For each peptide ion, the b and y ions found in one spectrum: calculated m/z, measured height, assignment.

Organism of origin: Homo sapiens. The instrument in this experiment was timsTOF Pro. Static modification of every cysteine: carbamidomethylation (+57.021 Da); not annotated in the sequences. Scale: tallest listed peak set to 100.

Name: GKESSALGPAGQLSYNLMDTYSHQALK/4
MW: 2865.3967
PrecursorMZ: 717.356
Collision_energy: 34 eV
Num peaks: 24
280.637 42 b6^2+
331.234 43 y3
337.179 31 b7^2+
402.198 28 b4
459.293 27 y4
560.267 46 b6
596.352 31 y5
597.285 55 y10^2+
642.333 18 b14^2+
673.352 57 b7
683.383 48 y6
730.373 100 b8
827.426 25 b9
835.896 37 y14^2+
846.447 26 y7
892.438 42 y15^2+
898.463 16 b10
947.495 13 y8
955.484 21 b11
956.467 22 y16^2+
984.978 28 y17^2+
1062.521 15 y9
1083.543 19 b12
1193.562 20 y10

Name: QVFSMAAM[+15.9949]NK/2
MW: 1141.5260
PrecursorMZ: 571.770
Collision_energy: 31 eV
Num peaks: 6
479.228 50 y4
550.265 46 y5
681.306 100 y6
768.338 60 y7
915.406 24 y8
1014.475 74 y9

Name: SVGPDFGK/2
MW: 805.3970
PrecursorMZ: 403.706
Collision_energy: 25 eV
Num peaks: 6
351.203 43 y3
466.230 35 y4
563.282 33 y5
603.277 38 b6
620.304 100 y6
719.372 38 y7

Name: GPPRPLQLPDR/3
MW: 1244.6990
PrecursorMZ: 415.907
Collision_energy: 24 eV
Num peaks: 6
497.793 32 y8^2+
500.283 37 y4
546.320 100 y9^2+
746.431 9 b7
838.478 24 y7
859.515 57 b8

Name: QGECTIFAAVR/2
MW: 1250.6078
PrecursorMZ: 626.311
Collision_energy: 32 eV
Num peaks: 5
345.224 100 y3
416.262 65 y4
563.330 57 y5
676.414 14 y6
777.462 37 y7

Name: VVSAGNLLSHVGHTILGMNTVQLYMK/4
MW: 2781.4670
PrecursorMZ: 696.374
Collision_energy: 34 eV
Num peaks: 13
278.153 51 y2
286.176 74 b3
441.217 61 y3
554.301 18 y4
641.362 37 b7
682.359 85 y5
686.870 100 b14^2+
781.428 33 y6
828.465 46 b17^2+
1015.022 52 y18^2+
1115.094 37 b22^2+
1127.559 48 y9
1184.580 23 y10

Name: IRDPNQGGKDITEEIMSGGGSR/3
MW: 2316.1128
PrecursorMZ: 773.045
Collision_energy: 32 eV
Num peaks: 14
385.219 16 b3
483.759 100 b9^2+
520.247 55 y6
596.315 69 b5
651.288 90 y7
712.860 57 b13^2+
764.372 51 y8
777.381 77 b14^2+
833.923 78 b15^2+
838.417 18 b8
893.415 28 y9
966.958 55 y19^2+
1022.457 63 y10
1123.505 10 y11

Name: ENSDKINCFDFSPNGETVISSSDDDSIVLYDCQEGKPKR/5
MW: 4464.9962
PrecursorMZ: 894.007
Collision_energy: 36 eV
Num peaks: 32
244.093 71 b2
331.125 73 b3
400.267 41 y3
401.190 34 b7^2+
481.206 40 b8^2+
528.362 67 y4
585.383 53 y5
612.253 37 b10^2+
640.806 64 y10^2+
685.788 6 b11^2+
687.331 87 b6
697.348 50 y11^2+
714.426 31 y6
729.304 60 b12^2+
746.882 32 y12^2+
801.374 24 b7
842.484 32 y7
846.941 60 y14^2+
904.454 74 y15^2+
927.884 69 b16^2+
961.967 65 y16^2+
1002.515 36 y8
1019.481 64 y17^2+
1027.942 44 b18^2+
1062.997 41 y18^2+
1106.513 62 y19^2+
1117.542 38 y9
1150.029 100 y20^2+
1206.571 25 y21^2+
1223.500 43 b10
1256.105 54 y22^2+
1457.600 29 b12

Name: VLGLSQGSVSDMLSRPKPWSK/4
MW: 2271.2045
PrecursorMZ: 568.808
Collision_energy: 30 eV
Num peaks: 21
234.145 26 y2
270.181 19 b3
383.265 26 b4
420.224 20 y3
517.277 100 y4
598.356 41 b6
615.345 60 y10^2+
655.377 16 b7
672.858 21 y11^2+
716.374 61 y12^2+
742.409 19 b8
742.425 15 y6
765.901 35 b15^2+
765.909 33 y13^2+
809.424 30 y14^2+
837.935 34 y15^2+
898.526 20 y7
901.965 8 y16^2+
945.481 38 y17^2+
985.558 17 y8
1229.682 21 y10

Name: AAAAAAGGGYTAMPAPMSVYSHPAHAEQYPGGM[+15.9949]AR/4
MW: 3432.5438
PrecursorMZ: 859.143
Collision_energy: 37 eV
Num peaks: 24
214.119 65 b3
285.156 75 b4
356.193 100 b5
384.179 50 y7^2+
427.230 76 b6
450.213 80 y4
484.251 73 b7
507.234 30 y5
598.294 68 b9
604.287 90 y6
700.822 78 y13^2+
862.405 29 b11
894.400 90 y16^2+
895.409 53 y8
933.443 77 b12
943.934 84 y17^2+
987.450 57 y18^2+
1024.452 37 y9
1095.489 17 y10
1101.496 69 y20^2+
1101.509 36 b24^2+
1185.541 90 y22^2+
1232.573 9 b15
1286.580 57 y24^2+

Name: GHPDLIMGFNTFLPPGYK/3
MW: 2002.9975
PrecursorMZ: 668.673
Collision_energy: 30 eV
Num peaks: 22
310.176 37 y2
367.198 24 y3
407.167 31 b4
411.202 52 b8^2+
464.250 24 y4
520.251 32 b5
541.758 48 b10^2+
561.303 100 y5
592.282 61 b11^2+
592.311 37 y10^2+
633.336 46 b6
674.387 48 y6
686.342 46 y12^2+
764.376 4 b7
770.884 24 b14^2+
821.397 29 b8
821.456 30 y7
922.503 40 y8
968.466 10 b9
1082.509 35 b10
1183.556 17 b11
1330.625 20 b12

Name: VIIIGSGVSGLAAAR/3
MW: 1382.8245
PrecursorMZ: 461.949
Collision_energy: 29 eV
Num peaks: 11
317.193 48 y3
326.244 62 b3
388.230 75 y4
496.349 34 b5
501.314 69 y5
558.336 23 y6
645.368 100 y7
744.436 52 y8
801.458 51 y9
888.490 64 y10
945.511 48 y11

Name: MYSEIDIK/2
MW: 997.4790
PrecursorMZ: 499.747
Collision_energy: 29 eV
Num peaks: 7
260.197 34 y2
295.111 17 b2
375.224 54 y3
488.308 29 y4
617.350 23 y5
704.383 100 y6
867.446 37 y7

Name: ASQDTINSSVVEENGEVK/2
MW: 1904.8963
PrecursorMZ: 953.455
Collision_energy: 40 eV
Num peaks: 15
246.181 80 y2
287.135 63 b3
402.162 51 b4
503.210 89 b5
616.294 73 b6
675.331 52 y6
730.337 42 b7
804.373 100 y7
817.369 63 b8
903.442 98 y8
1002.510 86 y9
1089.542 18 y10
1102.537 19 b11
1290.617 62 y12
1619.776 21 y15